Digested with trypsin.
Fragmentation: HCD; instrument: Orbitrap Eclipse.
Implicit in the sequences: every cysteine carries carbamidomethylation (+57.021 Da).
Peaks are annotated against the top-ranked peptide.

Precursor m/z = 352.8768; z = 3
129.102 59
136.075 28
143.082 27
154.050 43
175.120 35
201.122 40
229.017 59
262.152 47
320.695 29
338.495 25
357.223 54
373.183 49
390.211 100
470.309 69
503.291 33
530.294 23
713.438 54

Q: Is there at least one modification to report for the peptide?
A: The answer is no.

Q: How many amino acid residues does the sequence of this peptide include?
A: It contains 9 residues.

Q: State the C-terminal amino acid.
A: It is arginine (R).

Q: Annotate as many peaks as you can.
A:
y1 +R	175.120
y2 +S	262.152
y3 +Q	390.211
y4 +L	503.291
y6 +PL	713.438
y6(2+)	357.223
y3-NH3	373.183

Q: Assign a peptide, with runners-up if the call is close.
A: NTKPLLQSR [0.99]